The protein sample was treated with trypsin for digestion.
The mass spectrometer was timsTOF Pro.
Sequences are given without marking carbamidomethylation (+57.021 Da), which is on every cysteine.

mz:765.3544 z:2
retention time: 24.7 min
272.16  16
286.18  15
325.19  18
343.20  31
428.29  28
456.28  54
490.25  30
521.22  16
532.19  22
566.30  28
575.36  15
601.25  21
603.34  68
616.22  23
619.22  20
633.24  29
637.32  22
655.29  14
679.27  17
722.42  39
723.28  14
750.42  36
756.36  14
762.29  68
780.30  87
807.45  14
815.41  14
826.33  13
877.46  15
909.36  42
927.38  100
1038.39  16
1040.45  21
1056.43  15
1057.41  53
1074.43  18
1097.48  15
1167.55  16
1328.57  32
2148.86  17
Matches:
1) AITGIFFGSDTGNTE: secure, 99%
Theoretical neutral mass: 1528.7046 Da
Error: -6.7 ppm
Intensity explained: 72%
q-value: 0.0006
Neutral mass: 1528.694 Da
Peaks accounted for: [(272.16, "ITG internal"), (286.18, "b3+"), (325.19, "b4-H2O+"), (343.20, "b4+"), (428.29, "a5+"), (456.28, "b5+"), (521.22, "y5+"), (575.36, "a6+"), (603.34, "b6+"), (619.22, "y6-NH3+"), (722.42, "a7+"), (723.28, "y7+"), (750.42, "b7+"), (756.36, "precursor-H2O++"), (762.29, "y8-H2O+"), (780.30, "y8+"), (807.45, "b8+"), (909.36, "y9-H2O+"), (927.38, "y9+"), (1056.43, "y10-H2O+"), (1057.41, "y10-NH3+"), (1074.43, "y10+"), (1167.55, "b12+"), (1328.57, "y13-NH3+")]